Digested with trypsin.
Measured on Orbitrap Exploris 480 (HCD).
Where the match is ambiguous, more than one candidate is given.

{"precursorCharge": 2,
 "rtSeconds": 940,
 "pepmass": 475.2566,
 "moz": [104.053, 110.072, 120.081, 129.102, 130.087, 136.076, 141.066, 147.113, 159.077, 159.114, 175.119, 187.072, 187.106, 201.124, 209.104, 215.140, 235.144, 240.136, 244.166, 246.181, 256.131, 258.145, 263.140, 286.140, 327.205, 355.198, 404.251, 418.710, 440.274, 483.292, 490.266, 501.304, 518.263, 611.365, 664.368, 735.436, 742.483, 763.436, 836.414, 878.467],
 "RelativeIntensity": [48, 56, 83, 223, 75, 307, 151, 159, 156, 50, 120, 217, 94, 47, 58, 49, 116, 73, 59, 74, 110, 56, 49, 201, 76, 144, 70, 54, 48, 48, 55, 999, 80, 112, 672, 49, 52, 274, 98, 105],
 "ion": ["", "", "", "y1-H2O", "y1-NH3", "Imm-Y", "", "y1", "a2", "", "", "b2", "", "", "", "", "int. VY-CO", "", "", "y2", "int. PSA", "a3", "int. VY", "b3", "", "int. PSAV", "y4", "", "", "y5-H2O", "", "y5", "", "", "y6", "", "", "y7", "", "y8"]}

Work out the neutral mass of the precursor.
By the relation M = (m/z − 1.00728) × 2, M is 948.499 Da.

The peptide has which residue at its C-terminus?
Lysine (K)

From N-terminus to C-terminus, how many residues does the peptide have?
It has 9 residues.

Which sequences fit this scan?
ADVYPSAVK
Assignment confidence: very high, 99%
Lower-ranked matches: none

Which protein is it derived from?
Histidine--tRNA ligase (hisS, F0RHN2, Cellulophaga lytica), residues 396 to 404.

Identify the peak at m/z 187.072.
m/z 187.072 is identified as b2, representing the first 2 residues (AD), charge 1+.

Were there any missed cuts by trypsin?
The peptide contains none.

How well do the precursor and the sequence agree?
theoretical_mz=475.2531; error=+7.4 ppm.